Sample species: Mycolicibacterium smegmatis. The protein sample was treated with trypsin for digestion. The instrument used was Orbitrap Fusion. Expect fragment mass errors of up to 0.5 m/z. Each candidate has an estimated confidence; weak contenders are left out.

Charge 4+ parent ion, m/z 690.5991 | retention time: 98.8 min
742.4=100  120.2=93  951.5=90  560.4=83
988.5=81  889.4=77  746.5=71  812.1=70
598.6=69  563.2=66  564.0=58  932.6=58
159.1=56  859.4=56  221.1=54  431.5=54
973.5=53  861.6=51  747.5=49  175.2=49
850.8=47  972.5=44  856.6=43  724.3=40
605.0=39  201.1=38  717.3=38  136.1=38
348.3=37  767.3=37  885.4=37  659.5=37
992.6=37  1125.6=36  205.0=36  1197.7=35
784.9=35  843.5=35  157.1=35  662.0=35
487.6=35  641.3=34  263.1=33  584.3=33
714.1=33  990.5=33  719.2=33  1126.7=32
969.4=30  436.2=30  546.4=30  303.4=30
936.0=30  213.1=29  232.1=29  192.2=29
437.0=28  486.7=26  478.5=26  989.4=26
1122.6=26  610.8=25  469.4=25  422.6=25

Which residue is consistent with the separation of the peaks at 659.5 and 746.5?
Gap: 87.0 | Match: serine (S) | Residue mass: 87.0

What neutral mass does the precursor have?
The expression (m/z − 1.00728) × 4 evaluates to 2758.367 Da.

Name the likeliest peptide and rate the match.
NDRPTGTFTFAELLAHELSVEQAGR
Probability correct: 99%

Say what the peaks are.
175.2 (y(1)), 232.1 (y(2)), 303.4 (y(3)), 431.5 (y(4)), 560.4 (y(5)), 659.5 (y(6)), 746.5 (y(7)), 859.4 (y(8)), 988.5 (y(9)), 1125.6 (y(10)), 812.1 (y(15)++), 885.4 (y(16)++), 936.0 (y(17)++), 584.3 (b(5)), 641.3 (b(6)), 742.4 (b(7)), 889.4 (b(8)), 990.5 (b(9)), 605.0 (b(11)++), 213.1 (b(2)-NH3), 469.4 (y(13)-H2O+++ or y(13)-NH3+++), 120.2 (F immonium), 989.4 (y(9) isotope), 1126.7 (y(10) isotope)

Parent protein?
MurNAc-LAA domain-containing protein (MSMEI_6744, I7FPF9), residues 380 to 404 (other genes whose proteins hold it: 1).

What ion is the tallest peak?
Identity of m/z 742.4: b(7) - the first 7 residues (NDRPTGT), charge 1+.

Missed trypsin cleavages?
No missed cleavages.